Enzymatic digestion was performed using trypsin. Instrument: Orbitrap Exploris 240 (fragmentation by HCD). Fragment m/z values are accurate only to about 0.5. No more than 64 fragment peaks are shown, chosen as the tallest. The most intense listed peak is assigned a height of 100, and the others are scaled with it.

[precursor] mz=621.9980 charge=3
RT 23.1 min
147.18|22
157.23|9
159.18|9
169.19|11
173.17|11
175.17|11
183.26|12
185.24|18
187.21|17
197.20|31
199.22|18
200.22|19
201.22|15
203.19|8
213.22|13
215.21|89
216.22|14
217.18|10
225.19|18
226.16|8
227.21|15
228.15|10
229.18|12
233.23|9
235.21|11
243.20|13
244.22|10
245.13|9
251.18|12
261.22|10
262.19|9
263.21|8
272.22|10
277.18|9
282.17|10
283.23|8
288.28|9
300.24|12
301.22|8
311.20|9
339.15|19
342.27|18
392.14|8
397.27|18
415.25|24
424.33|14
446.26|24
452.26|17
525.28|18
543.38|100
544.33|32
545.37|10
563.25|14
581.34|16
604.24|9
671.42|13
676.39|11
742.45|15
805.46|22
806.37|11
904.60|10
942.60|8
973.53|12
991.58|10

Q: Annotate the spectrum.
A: 147.18 y1, 262.19 y2, 175.17 y3^2, 446.26 y4, 543.38 y5, 671.42 y6, 742.45 y7, 942.60 y9, 243.20 b2, 300.24 b3, 581.34 b6, 525.28 y5-H2O, 225.19 b2-H2O, 282.17 b3-H2O, 676.39 b7-H2O, 805.46 b8-H2O, 991.58 b10-H2O, 215.21 a2, 272.22 a3 or y5^2, 544.33 y5 M+1, 806.37 b8-H2O M+1

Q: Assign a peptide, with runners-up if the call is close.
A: EIGGSHIEVSLAKPPSDK, near certain, 99%

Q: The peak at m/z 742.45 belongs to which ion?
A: The peak at m/z 742.45 is y7: the last 7 residues (AKPPSDK), charge 1+.